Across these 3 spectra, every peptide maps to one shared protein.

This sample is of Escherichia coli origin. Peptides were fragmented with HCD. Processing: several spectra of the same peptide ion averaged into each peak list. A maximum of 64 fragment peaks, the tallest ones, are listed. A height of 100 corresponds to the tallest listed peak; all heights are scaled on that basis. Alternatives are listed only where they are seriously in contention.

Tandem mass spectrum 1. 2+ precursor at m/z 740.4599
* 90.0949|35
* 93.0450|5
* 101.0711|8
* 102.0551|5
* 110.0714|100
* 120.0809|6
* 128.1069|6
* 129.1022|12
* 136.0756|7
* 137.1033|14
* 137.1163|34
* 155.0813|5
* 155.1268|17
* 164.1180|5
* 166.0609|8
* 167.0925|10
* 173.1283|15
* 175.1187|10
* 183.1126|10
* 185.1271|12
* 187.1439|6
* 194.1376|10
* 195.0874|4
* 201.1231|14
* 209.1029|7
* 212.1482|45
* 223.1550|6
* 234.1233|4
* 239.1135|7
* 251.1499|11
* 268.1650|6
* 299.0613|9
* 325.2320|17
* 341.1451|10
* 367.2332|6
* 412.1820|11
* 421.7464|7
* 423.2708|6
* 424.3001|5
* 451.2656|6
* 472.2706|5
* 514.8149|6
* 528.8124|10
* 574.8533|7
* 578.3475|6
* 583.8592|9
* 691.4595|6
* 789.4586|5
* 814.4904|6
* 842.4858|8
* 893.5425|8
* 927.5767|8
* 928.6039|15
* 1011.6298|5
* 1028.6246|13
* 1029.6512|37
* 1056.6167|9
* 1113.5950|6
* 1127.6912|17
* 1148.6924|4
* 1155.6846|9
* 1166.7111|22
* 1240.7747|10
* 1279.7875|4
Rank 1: VTIHTAR(+10.01)PGIVIGK(+8.01) (confidence 99%)
Ions assigned:
  110.0714 Imm-H
  137.1163 y1-H2O
  155.0813 int PG
  155.1268 y1
  173.1283 a2
  183.1126 b2-H2O
  194.1376 y2-H2O
  201.1231 b2
  212.1482 y2
  223.1550 int IH-CO
  239.1135 int HT
  251.1499 int IH
  268.1650 int PGI
  325.2320 y3
  367.2332 int PGIV
  423.2708 a4
  424.3001 y4
  451.2656 b4
  472.2706 b9(2+)
  528.8124 b10(2+)
  574.8533 y11-H2O(2+)
  578.3475 b11(2+)
  583.8592 y11(2+)
  691.4595 y7
  789.4586 b7
  928.6039 y9
  1028.6246 a10
  1029.6512 y10
  1056.6167 b10
  1127.6912 a11
  1148.6924 y11-H2O
  1155.6846 b11
  1166.7111 y11
  1279.7875 y12

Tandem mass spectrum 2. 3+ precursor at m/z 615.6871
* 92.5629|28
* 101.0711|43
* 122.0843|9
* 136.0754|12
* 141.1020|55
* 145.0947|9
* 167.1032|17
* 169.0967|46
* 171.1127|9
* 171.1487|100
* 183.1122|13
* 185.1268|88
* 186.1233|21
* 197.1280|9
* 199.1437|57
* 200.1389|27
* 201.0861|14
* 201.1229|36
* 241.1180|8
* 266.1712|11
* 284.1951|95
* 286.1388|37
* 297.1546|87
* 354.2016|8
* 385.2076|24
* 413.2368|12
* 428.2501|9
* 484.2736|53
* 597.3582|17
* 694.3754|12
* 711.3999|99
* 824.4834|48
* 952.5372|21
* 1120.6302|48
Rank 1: VVADIAGVPAQINIAEVR(+10.01) (confidence 99%)
Ions assigned:
  101.0711 Imm-Q
  141.1020 int PA-CO
  169.0967 int PA
  171.1127 int VA
  171.1487 a2
  185.1268 y1
  197.1280 int VP
  199.1437 b2
  201.0861 int AE
  284.1951 y2
  286.1388 int VAD
  297.1546 int PAQ
  385.2076 b4
  413.2368 y3
  484.2736 y4
  597.3582 y5
  694.3754 y6-NH3
  711.3999 y6
  824.4834 y7
  952.5372 y8
  1120.6302 y10

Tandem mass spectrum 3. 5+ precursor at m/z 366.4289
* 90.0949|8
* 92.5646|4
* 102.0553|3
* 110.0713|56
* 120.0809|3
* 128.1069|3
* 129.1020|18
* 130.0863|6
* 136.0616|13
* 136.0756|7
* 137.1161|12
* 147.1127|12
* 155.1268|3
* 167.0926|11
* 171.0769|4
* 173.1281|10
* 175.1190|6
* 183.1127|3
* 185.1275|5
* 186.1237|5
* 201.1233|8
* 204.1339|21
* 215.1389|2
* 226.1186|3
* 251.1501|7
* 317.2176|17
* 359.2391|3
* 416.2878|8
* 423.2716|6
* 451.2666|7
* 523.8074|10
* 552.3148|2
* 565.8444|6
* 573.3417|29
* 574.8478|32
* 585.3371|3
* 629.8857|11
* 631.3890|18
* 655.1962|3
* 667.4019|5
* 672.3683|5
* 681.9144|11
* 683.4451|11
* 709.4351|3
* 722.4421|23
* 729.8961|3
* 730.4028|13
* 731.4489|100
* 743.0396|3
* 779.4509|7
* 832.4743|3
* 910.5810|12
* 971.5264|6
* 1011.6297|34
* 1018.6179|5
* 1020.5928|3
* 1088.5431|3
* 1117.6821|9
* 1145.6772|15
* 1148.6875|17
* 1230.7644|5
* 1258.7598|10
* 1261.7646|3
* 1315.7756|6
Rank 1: SIR(+10.01)VTIHTARPGIVIGK (confidence 99%)
Ions assigned:
  110.0713 Imm-H
  129.1020 y1-H2O
  130.0863 y1-NH3
  147.1127 y1
  173.1281 a2
  183.1127 b2-H2O
  186.1237 y2-H2O
  201.1233 b2
  204.1339 y2
  215.1389 int TI
  251.1501 int IH
  317.2176 y3
  416.2878 y4
  451.2666 int VTIH
  565.8444 y11-H2O(2+)
  573.3417 b10(2+)
  574.8478 y11(2+)
  631.3890 y12(2+)
  681.9144 y13(2+)
  683.4451 y7
  722.4421 y14-H2O(2+)
  731.4489 y14(2+)
  910.5810 y9
  1011.6297 y10
  1117.6821 a10
  1145.6772 b10
  1148.6875 y11
  1261.7646 y12

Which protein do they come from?
Small ribosomal subunit protein uS3 (rpsC, P0A7V3).

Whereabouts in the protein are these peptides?
SIRVTIHTARPGIVIGK (63-79), VTIHTARPGIVIGK (66-79), VVADIAGVPAQINIAEVR (90-107).

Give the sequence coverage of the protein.
That is 35 of 233 residues, so 15%.